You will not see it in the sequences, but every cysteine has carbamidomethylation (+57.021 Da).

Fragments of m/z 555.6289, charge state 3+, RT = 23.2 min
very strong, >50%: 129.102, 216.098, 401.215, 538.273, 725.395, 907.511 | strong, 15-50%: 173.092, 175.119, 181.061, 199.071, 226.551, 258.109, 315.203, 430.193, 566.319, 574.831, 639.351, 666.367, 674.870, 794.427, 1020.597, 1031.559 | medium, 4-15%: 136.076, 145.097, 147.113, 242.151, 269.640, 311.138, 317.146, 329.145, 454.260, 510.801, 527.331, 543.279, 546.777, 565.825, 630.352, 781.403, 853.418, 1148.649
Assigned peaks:
145.097	int(TA-CO)
173.092	int(TA)
175.119	y1
199.071	b2-NH3
216.098	b2
242.151	int(QI)
258.109	int(EQ)
269.640	y4^2
317.146	b3
329.145	int(AEQ)
401.215	y3
430.193	int(QTAE)
454.260	y7^2
510.801	y8^2
538.273	y4
565.825	y9-H2O^2
566.319	y9-NH3^2
574.831	y9^2
630.352	y10-H2O^2
639.351	y10^2
666.367	y5
674.870	y11^2
725.395	y12^2
794.427	y6
907.511	y7
1020.597	y8
1148.649	y9
Peptide call: SQTAEQILQKHPER
Estimated probability: 99%
Modifications: none; Precursor mass error: +0.4 ppm; Share of listed intensity explained: 78%; Bonds covered: 11 of 13; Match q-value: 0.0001; Species: Fervidobacterium pennivorans; Measured neutral mass: 1663.865 Da; Order not fixed by the main ion series: S1-Q2, P12-E13

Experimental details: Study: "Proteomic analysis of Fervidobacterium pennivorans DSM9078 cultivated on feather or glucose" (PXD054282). The biological material was derived from Fervidobacterium pennivorans DSM 9078. The sample: strain: DSM 9078; genome: CP003260. Enzymatic digestion was performed using trypsin. Run on Orbitrap Exploris 480.